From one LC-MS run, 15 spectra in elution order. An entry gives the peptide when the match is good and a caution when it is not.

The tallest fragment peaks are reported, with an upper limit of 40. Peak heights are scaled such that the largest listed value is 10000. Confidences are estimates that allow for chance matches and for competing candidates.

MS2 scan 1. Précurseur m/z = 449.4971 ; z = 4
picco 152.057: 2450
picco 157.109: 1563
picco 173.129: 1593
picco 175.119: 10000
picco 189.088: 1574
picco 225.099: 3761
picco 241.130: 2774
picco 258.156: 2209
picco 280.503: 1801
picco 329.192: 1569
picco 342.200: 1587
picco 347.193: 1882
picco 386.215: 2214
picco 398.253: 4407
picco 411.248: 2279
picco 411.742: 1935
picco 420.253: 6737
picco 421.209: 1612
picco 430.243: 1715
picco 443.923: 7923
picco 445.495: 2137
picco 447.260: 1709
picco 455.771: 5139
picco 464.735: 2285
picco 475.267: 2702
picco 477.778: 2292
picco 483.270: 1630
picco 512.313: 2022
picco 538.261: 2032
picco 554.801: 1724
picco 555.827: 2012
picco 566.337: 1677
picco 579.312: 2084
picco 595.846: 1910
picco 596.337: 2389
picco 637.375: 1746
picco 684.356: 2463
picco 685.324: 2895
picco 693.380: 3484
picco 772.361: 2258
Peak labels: y1 = 175.12, y7^2+ = 420.25, y7^3+ = 280.50, y8^2+ = 455.77, y9^2+ = 512.31, y10^2+ = 555.83, b2 = 258.16, b4 = 483.27, b6 = 685.32, b7 = 772.36, y1-H2O = 157.11, y7-H2O^2+ = 411.25, y7-NH3^2+ = 411.74, y8-NH3^2+ = 447.26, b2-NH3 = 241.13
Best match: TRPQSDSLAPTRPGRR [0.90]
Intensity explained: 43%
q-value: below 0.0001
Taxon: Ruegeria pomeroyi
Residues the ladder does not order: T1-R2, P3-Q4, S5-D6, P10-R15

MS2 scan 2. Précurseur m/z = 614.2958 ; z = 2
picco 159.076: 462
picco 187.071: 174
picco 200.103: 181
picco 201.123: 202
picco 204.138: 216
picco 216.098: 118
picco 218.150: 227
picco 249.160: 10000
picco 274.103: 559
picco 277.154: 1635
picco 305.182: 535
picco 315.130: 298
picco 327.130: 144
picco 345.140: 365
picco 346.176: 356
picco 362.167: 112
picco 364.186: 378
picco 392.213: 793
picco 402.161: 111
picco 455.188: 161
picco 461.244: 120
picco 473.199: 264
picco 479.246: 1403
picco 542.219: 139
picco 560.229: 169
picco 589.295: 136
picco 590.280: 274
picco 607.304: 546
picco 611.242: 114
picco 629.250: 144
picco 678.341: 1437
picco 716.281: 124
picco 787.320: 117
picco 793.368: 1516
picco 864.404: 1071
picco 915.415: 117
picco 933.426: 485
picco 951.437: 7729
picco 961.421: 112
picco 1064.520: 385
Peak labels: y2 = 218.15, y3 = 305.18, y4 = 392.21, y5 = 479.25, y6 = 607.30, y7 = 678.34, y8 = 793.37, y9 = 864.40, y10 = 951.44, y11 = 1064.52, b2 = 277.15, b3 = 364.19, y2-NH3 = 201.12, y6-H2O = 589.30, y6-NH3 = 590.28, y10-H2O = 933.43, b3-H2O = 346.18, a2 = 249.16, int SA = 159.08, int AD = 187.07, int AQ = 200.10, int QS = 216.10, int SAD = 274.10, int DAQ = 315.13, int SADA = 345.14, int DAQS = 402.16
Best match: YISADAQSSSAK [0.99]
Intensity explained: 94%
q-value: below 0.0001
Taxon: Ruegeria pomeroyi
Residues the ladder does not order: A11-K12

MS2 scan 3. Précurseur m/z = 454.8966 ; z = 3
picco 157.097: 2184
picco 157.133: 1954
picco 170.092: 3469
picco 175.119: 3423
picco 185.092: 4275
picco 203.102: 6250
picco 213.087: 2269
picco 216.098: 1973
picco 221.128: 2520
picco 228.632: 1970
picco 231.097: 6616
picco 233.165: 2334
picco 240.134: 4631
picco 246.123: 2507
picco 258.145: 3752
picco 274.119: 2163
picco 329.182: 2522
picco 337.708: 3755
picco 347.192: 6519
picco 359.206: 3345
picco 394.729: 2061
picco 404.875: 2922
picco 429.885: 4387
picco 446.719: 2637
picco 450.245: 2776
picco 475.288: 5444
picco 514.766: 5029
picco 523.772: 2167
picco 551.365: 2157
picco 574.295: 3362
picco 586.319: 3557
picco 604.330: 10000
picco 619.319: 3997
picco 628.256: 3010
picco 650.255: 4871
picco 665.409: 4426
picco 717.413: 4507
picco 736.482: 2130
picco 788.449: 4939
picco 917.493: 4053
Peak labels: y3 = 347.19, y4 = 475.29, y5 = 604.33, y6 = 717.41, y7 = 788.45, y7^2+ = 394.73, y8 = 917.49, y9^2+ = 523.77, y10^2+ = 574.30, b3 = 216.10, y2-H2O = 258.15, y3-H2O = 329.18, y5-H2O = 586.32, y8-H2O^2+ = 450.25, y9-H2O^2+ = 514.77, b7-H2O = 628.26, int TT-H2O = 185.09, int TT = 203.10, int TE-H2O = 213.09, int TE = 231.10
Best match: GGTTEEAIEKAEK [0.99]
Intensity explained: 58%
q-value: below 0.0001
Taxon: Ruegeria pomeroyi
Residues the ladder does not order: G1-T3, A11-K13

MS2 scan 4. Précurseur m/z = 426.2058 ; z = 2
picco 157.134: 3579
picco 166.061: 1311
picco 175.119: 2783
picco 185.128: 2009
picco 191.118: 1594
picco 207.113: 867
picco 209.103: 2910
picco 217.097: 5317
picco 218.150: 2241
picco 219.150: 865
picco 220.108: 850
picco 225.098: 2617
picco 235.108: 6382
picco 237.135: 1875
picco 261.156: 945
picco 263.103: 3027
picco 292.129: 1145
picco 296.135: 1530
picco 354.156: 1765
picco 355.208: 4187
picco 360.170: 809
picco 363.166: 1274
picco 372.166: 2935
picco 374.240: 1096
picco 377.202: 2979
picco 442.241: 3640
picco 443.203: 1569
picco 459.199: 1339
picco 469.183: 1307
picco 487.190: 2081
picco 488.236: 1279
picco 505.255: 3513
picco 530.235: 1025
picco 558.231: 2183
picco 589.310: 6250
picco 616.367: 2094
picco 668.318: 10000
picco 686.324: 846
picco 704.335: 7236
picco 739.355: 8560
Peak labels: y2 = 218.15, y3 = 355.21, y4 = 442.24, y5 = 589.31, y6 = 704.34, b2 = 263.10, y6-H2O = 686.32, a2 = 235.11, int SHA = 296.14, int FSH-H2O = 354.16, int FSH = 372.17, int FSHA = 443.20, int DFSH = 487.19
Best match: FDFSHAK [0.99]
Intensity explained: 40%
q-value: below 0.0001
Taxon: Ruegeria pomeroyi
Residues the ladder does not order: A6-K7

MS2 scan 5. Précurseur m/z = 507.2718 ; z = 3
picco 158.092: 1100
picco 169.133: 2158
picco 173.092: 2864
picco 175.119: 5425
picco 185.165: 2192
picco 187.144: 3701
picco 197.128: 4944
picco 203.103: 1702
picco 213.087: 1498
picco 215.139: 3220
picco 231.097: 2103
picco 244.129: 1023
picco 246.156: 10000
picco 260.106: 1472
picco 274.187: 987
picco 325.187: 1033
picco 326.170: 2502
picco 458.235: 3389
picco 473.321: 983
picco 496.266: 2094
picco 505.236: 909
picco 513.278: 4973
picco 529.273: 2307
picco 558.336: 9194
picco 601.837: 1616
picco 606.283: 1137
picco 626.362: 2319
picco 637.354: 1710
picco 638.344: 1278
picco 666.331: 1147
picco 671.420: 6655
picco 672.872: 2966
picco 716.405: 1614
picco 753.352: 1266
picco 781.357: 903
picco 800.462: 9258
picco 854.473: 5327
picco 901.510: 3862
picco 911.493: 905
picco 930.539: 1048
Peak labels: y1 = 175.12, y2 = 246.16, y4 = 458.24, y5 = 529.27, y6 = 666.33, y7 = 781.36, b5 = 513.28, b6 = 626.36, b8 = 854.47, b9^2+ = 496.27, y1-NH3 = 158.09
Best match: RALGDLLDHAPDAR [0.99]
Intensity explained: 34%
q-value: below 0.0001
Taxon: Ruegeria pomeroyi
Residues the ladder does not order: R1-D5, P11-D12

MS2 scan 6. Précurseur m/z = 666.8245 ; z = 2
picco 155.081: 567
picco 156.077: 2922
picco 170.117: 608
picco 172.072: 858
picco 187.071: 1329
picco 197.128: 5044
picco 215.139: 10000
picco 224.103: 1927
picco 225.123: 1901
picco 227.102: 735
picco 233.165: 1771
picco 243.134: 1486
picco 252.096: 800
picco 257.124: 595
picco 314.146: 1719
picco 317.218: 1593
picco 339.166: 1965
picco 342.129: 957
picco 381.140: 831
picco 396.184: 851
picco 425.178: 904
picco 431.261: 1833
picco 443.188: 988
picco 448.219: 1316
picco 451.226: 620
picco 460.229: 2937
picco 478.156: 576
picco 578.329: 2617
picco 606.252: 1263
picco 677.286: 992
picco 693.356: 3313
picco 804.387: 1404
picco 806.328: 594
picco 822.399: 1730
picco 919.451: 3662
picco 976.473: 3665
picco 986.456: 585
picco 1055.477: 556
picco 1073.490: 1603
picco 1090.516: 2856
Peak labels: y3 = 317.22, y4 = 431.26, y5 = 578.33, y6 = 693.36, y7 = 822.40, y8 = 919.45, y8^2+ = 460.23, y9 = 976.47, y10 = 1090.52, b2 = 243.13, y7-H2O = 804.39, y8-H2O^2+ = 451.23, y10-NH3 = 1073.49, b2-H2O = 225.12, b3-H2O = 339.17, b4-H2O = 396.18, a2 = 215.14, int GP = 155.08, int NG = 172.07, int PE = 227.10, int PED = 342.13
Best match: EINGPEDFNGLK [0.99]
Intensity explained: 65%
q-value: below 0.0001
Taxon: Ruegeria pomeroyi
Residues the ladder does not order: E1-I2, G10-K12
Probably co-isolated: FLDKDSLGEGEEAYEGTH, charge 3, m/z 666.30; its peaks: y1 = 156.08, y2 = 257.12, y3 = 314.15, y4 = 443.19, y5 = 606.25, y6 = 677.29, y7 = 806.33

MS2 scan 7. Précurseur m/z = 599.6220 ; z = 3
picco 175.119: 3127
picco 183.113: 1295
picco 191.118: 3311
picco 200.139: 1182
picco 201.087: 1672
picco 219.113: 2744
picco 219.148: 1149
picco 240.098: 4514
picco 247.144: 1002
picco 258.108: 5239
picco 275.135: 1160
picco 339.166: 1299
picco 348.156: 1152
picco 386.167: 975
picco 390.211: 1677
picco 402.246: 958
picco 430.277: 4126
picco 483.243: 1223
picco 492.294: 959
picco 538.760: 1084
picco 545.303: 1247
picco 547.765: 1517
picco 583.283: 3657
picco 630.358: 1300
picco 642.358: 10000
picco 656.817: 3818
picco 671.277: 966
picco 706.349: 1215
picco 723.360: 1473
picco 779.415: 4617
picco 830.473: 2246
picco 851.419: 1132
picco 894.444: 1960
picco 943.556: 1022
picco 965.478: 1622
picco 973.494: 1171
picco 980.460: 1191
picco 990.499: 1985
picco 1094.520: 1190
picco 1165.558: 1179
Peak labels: y1 = 175.12, y4 = 430.28, y5 = 545.30, y6 = 642.36, y7 = 779.42, y7^2+ = 390.21, y8 = 894.44, y9 = 965.48, y9^2+ = 483.24, y10 = 1094.52, y10^2+ = 547.77, y11 = 1165.56, y11^2+ = 583.28, y12^2+ = 656.82, y13^2+ = 706.35, b3 = 258.11, b4 = 386.17, y10-H2O^2+ = 538.76, b3-H2O = 240.10, int FA-CO = 191.12, int AE = 201.09, int FA = 219.11, int VF-CO = 219.15, int VF = 247.14, int FAE = 348.16
Best match: GAEQVFAEADHPDLAAR [0.99]
Intensity explained: 77%
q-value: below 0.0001
Taxon: Ruegeria pomeroyi
Residues the ladder does not order: G1-E3, L14-A16

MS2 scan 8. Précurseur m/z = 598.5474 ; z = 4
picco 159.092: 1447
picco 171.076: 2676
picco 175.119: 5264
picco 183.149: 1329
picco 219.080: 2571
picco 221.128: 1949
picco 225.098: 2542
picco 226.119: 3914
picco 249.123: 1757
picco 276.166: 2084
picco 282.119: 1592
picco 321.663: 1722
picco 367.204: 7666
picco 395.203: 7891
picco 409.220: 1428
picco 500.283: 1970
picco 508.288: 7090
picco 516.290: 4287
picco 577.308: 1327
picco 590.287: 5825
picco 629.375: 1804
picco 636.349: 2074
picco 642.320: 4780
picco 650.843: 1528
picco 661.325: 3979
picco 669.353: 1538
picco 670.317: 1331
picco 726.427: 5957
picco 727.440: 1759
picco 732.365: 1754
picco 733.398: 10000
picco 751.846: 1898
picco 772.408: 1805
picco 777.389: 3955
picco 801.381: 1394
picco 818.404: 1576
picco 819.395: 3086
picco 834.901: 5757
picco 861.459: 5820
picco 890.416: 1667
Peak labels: y1 = 175.12, y4 = 516.29, y5 = 629.38, y6 = 726.43, y10^2+ = 669.35, y12^2+ = 777.39, y13^2+ = 834.90, b2 = 225.10, b3 = 282.12, b4 = 395.20, b5 = 508.29, b12^2+ = 670.32, b13^2+ = 751.85, y14-NH3^2+ = 890.42, b6-H2O = 577.31
Best match: HSGLISQDSEERYYPLNNIR [0.99]
Intensity explained: 42%
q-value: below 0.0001
Taxon: Ruegeria pomeroyi
Residues the ladder does not order: H1-S2, S6-Q7, S9-E10, E11-R12, N17-I19

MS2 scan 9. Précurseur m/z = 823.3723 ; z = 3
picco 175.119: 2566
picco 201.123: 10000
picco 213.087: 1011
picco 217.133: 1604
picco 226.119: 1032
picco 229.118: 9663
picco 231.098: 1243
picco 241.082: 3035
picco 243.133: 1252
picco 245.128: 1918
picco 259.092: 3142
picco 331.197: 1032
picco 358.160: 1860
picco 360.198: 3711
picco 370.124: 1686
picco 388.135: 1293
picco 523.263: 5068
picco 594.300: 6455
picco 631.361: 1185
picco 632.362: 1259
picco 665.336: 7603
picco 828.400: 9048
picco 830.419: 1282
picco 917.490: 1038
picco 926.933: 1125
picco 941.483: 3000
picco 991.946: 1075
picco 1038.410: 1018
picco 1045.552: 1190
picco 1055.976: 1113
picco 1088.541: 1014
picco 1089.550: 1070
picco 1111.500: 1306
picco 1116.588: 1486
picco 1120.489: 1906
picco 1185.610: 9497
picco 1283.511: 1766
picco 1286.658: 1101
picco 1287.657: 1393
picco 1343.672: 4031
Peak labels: y1 = 175.12, y4 = 360.20, y5 = 523.26, y6 = 594.30, y7 = 665.34, y8 = 828.40, y9 = 941.48, y11 = 1185.61, y12 = 1286.66, y13 = 1343.67, y18^2+ = 926.93, y20^2+ = 1055.98, y21^2+ = 1120.49, b2 = 229.12, b3 = 358.16, b12 = 1283.51, y21-H2O^2+ = 1111.50, a2 = 201.12, int PF-CO = 217.13, int EE-CO = 231.10, int EE-H2O = 241.08, int PF = 245.13, int EE = 259.09, int EEE-H2O = 370.12, int EEE = 388.14, y12 13C = 1287.66
Best match: VEEEEAEDGHGTPFLYAAYGGAR [0.99]
Intensity explained: 86%
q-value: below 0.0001
Taxon: Ruegeria pomeroyi
Residues the ladder does not order: V1-E2, A6-H10, P13-F14, G20-A22

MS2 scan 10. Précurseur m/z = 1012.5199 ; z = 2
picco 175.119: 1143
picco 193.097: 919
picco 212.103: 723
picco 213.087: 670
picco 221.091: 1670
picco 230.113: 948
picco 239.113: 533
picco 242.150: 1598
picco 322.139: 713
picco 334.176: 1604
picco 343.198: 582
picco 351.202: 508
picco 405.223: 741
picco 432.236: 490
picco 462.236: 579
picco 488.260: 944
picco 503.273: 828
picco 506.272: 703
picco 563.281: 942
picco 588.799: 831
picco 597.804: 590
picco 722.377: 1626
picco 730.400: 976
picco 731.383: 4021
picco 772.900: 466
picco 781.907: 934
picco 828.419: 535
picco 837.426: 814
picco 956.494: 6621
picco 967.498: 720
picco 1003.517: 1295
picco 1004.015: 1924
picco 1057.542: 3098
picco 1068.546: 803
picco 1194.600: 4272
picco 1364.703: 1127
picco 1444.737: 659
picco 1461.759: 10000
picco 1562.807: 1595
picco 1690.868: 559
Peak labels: y1 = 175.12, y3 = 432.24, y4 = 503.27, y6 = 730.40, y8 = 956.49, y9 = 1057.54, y10 = 1194.60, y10^2+ = 597.80, y12 = 1364.70, y13 = 1461.76, y13^2+ = 731.38, y14 = 1562.81, y14^2+ = 781.91, y15 = 1690.87, b2 = 221.09, b3 = 334.18, b4 = 462.24, b5 = 563.28, b9 = 967.50, b10 = 1068.55, y10-H2O^2+ = 588.80, y13-NH3 = 1444.74, y13-H2O^2+ = 722.38, y14-H2O^2+ = 772.90, y15-NH3^2+ = 837.43, a2 = 193.10, p-H2O^2+ = 1003.52, p-NH3^2+ = 1004.02, int QT-H2O = 212.10, int QT = 230.11, int HT = 239.11, int IQ = 242.15, int IQT = 343.20, int PGIH = 405.22, int PGIHT = 506.27
Best match: GYIQTPGIHTPEQVAAWR [0.99]
Intensity explained: 94%
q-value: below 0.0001
Taxon: Ruegeria pomeroyi
Residues the ladder does not order: G1-Y2, G7-I8, P11-E12, Q13-V14, A16-W17

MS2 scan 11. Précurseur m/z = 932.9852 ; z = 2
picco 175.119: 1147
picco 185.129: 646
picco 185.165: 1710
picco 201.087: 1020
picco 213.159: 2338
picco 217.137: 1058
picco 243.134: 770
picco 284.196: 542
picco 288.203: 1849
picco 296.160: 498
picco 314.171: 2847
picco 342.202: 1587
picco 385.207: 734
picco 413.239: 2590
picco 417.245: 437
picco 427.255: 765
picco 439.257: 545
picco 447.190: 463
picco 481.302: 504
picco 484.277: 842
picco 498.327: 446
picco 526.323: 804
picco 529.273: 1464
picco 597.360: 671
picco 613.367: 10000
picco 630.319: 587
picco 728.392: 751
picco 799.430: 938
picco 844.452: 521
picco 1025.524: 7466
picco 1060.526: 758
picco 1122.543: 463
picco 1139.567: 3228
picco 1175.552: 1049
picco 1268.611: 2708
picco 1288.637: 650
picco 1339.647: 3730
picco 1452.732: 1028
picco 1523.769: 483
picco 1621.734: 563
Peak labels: y1 = 175.12, y2 = 288.20, y3 = 417.25, y5 = 613.37, y6 = 728.39, y7 = 799.43, y9 = 1025.52, y10 = 1139.57, y11 = 1268.61, y12 = 1339.65, y13 = 1452.73, y14 = 1523.77, b2 = 213.16, b3 = 342.20, b4 = 413.24, b5 = 526.32, b6 = 597.36, y10-NH3 = 1122.54, a2 = 185.17, a5 = 498.33, int AL = 185.13, int EA = 201.09, int LE = 243.13, int LEA-H2O = 296.16, int LEA = 314.17, int EALA = 385.21, int LEAL = 427.26, int PVEL = 439.26
Best match: VLEALAENPEADPVELR [0.99]
Intensity explained: 85%
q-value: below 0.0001
Taxon: Ruegeria pomeroyi
Residues the ladder does not order: V1-L2, P9-E10, P13-V14
Probably co-isolated: MISDMLDSETLTPQER, charge 2, m/z 933.43; its peaks: b4 = 447.19, y4 = 529.27, y5 = 630.32, y7 = 844.45, y9 = 1060.53, y10 = 1175.55, y11 = 1288.64, y14 = 1621.73

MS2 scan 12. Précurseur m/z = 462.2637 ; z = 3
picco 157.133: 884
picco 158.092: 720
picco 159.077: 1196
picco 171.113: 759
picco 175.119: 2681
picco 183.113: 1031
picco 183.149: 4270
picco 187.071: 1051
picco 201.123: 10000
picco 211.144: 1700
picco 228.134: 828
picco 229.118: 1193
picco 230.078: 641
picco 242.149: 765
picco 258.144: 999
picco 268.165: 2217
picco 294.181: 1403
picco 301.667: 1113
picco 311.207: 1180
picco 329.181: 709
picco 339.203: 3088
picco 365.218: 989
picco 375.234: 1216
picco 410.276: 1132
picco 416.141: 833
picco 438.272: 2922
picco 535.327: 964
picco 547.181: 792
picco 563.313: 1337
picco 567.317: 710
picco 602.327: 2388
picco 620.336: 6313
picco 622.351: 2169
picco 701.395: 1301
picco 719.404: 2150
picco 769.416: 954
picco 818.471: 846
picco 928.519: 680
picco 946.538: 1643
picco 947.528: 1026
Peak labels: y1 = 175.12, y3 = 375.23, y5 = 563.31, y6 = 620.34, y7 = 719.40, y8 = 818.47, y10 = 946.54, b2 = 229.12, b6 = 567.32, y1-NH3 = 158.09, y6-H2O = 602.33, y6-H2O^2+ = 301.67, y7-H2O = 701.40, y10-H2O = 928.52, a2 = 201.12, int GT = 159.08, int LG = 171.11, int LP-CO = 183.15, int LP = 211.14, int GAV = 228.13, int LGA = 242.15, int VGT = 258.14, int PLG = 268.17, int PLGA = 339.20, int PLGAV = 438.27
Best match: DLPLGAVVGTSSLR [0.99]
Intensity explained: 77%
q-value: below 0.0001
Taxon: Ruegeria pomeroyi
Residues the ladder does not order: D1-L2, P3-L4, G5-A6, T10-S11, S12-L13

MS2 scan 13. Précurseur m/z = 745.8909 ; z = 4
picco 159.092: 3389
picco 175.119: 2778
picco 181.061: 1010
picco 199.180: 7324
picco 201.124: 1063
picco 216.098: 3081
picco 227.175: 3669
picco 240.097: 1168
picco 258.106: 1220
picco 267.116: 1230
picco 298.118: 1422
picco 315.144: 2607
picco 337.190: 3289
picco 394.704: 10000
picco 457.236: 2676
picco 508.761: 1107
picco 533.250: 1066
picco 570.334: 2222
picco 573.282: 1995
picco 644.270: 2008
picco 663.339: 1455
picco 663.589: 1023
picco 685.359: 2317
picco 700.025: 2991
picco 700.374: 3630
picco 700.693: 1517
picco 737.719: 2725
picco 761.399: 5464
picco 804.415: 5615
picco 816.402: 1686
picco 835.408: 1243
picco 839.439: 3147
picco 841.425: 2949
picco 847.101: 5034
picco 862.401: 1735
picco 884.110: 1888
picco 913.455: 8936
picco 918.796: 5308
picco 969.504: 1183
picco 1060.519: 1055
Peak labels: y1 = 175.12, y6^2+ = 337.19, y7^2+ = 394.70, y9^2+ = 508.76, y10^2+ = 573.28, y19^3+ = 700.03, y20^3+ = 737.72, y21^3+ = 761.40, y22^3+ = 804.42, y23^3+ = 847.10, y25^3+ = 918.80, b2 = 227.18, a2 = 199.18, int LS = 201.12, int SQ = 216.10, int QE-H2O = 240.10, int QE = 258.11
Best match: LLSQQEALNLALAQARDEIDDRAEAAR [0.90]
Intensity explained: 55%
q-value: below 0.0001
Taxon: Ruegeria pomeroyi
Residues the ladder does not order: S3-Q4, N9-D17, I19-D20, R22-A26

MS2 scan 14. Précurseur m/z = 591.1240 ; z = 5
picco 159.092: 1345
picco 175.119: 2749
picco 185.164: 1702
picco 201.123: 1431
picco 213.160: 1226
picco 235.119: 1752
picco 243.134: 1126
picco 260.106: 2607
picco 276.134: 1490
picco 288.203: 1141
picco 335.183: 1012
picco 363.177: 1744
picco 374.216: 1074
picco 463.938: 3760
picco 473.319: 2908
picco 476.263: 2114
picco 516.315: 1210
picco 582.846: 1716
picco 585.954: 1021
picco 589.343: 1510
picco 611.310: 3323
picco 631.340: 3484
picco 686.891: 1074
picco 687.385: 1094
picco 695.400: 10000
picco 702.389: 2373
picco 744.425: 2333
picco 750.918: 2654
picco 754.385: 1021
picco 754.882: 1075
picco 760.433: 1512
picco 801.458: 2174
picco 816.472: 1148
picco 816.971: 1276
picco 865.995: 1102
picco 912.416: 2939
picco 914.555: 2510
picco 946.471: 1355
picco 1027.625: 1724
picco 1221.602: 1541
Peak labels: y1 = 175.12, y2 = 288.20, y4 = 473.32, y6 = 702.39, y7 = 801.46, y9 = 1027.63, y10^2+ = 582.85, y13^2+ = 695.40, y13^3+ = 463.94, y16^2+ = 866.00, b2 = 260.11, b10 = 1221.60, b10^2+ = 611.31, y13-NH3^2+ = 686.89, y14-H2O^2+ = 750.92, int VL-CO = 185.16, int VL = 213.16, int PH = 235.12, int EI = 243.13, int FQ = 276.13, int PGAH = 363.18, int PGAHL = 476.26, int PGAHLL = 589.34
Best match: VC(cam)LPHPEIFQVLEPGAHLLVNDGKIR [0.99]
Intensity explained: 67%
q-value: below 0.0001
Taxon: Ruegeria pomeroyi
Residues the ladder does not order: V1-C2, L3-Q10, V11-E13, P14-A16, N21-D22, G23-K24

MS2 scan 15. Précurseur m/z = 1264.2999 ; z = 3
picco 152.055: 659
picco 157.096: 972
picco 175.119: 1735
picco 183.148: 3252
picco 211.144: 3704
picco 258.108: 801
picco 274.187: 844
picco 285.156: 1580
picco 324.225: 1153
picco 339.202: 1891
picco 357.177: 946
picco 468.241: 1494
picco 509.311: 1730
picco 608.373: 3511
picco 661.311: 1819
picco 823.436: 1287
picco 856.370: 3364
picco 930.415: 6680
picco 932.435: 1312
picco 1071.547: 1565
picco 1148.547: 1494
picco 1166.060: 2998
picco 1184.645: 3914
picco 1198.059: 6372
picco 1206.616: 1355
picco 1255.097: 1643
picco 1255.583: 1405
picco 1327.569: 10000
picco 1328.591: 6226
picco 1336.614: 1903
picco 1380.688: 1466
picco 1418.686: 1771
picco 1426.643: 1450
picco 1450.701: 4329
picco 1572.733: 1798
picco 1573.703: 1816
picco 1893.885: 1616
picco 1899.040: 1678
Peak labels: y1 = 175.12, y2 = 274.19, y5 = 661.31, y8 = 930.42, y21^2+ = 1198.06, b2 = 157.10, b3 = 285.16, b6 = 608.37, y21-CH4SO^2+ = 1166.06, int PLL = 324.23, int QPL = 339.20, int PLLNA = 509.31
Best match: GVQPLLNAVIDYLPSPLDVVDYM(ox)GFKPGDEEEVR [0.60]; anything else [0.40]

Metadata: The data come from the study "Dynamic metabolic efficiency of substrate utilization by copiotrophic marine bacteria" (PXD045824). The study covers Alteromonas macleodii and Ruegeria pomeroyi DSS-3. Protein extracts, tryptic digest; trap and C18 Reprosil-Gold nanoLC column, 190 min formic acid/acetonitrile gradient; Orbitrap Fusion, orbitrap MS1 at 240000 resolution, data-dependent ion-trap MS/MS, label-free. The digest was prepared with trypsin. These spectra were measured on Orbitrap Fusion.